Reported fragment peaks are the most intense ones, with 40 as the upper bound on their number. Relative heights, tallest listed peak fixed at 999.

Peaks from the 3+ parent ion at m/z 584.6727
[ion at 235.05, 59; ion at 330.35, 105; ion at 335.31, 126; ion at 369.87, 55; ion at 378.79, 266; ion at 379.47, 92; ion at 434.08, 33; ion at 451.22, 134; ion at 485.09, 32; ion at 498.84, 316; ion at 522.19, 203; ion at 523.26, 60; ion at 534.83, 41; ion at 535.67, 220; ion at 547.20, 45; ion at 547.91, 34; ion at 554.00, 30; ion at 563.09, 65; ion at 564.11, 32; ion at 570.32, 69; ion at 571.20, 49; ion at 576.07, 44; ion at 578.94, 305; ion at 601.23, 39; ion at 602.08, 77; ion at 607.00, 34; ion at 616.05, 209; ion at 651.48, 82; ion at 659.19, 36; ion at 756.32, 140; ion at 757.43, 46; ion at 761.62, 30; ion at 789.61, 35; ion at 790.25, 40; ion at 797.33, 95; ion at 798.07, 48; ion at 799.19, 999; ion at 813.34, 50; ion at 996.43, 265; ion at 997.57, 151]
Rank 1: (+304.21)-RAYATEPHAK(+304.21)
Certainty: 99%
PTMs: a TMTpro tag on the N-terminus and a TMTpro tag on K10
Chemical formula: C66[13C]14H128N18[15N]4O21
Theoretical neutral mass: 1750.9975 Da
Mass error: -0.7 ppm
Intensity explained: 49%
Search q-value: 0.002
Protein: Troponin I, cardiac muscle (TNNI3, P19429)
Location: 27-36
Taxon: Homo sapiens
Observed mass: 1750.996 Da
Stretches of unproven order: R1-E6
Peaks accounted for:
* 330.35 = y3^2
* 378.79 = y4^2
* 451.22 = y1
* 498.84 = b6^2
* 522.19 = y2
* 523.26 = y2 13C
* 547.20 = b7^2
* 578.94 = precursor-H2O^3
* 616.05 = b8^2
* 651.48 = b9^2
* 659.19 = y3
* 756.32 = y4
* 757.43 = y4 13C
* 996.43 = b6
* 997.57 = b6 13C

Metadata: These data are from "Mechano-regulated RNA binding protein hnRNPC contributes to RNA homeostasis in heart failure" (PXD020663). The sample under study is from Homo sapiens. The digestion used trypsin. Mass spectrometer: Orbitrap Fusion Lumos. Fragmentation method: CID. Fragment masses are of low resolution, good to about 0.5 m/z.